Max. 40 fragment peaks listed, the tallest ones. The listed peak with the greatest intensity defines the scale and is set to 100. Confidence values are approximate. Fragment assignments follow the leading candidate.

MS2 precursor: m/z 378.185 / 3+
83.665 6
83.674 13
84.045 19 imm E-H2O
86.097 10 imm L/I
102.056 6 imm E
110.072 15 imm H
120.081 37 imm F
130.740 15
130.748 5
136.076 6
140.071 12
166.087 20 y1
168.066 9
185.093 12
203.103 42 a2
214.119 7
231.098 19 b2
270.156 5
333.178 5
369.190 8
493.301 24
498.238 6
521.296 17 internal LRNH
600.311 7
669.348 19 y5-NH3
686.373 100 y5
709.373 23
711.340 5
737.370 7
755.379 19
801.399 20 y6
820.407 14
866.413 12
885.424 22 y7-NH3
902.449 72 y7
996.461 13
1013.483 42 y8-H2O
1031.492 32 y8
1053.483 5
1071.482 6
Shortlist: {"TETDLRNHF": "secure, 99%"}
Modified residues: none
Calculated monoisotopic mass: 1131.5309 Da
Matched intensity: 67%
Bonds covered: 5 of 8
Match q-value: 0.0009
Protein match: Pre-mRNA-splicing factor RBM22 (RBM22, Q9NW64)
Organism: Homo sapiens
Neutral mass: 1131.533 Da
Order not shown by the fragments: L5-H8

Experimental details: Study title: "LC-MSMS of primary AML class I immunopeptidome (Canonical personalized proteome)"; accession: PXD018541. The sample material stems from Homo sapiens. The sample: material: xenograft tumor from NSG mouse; clinical group: acute myeloid leukemia; extract: MHC class I peptides. No protease was used to prepare these peptides. Instrument used: Q Exactive HF.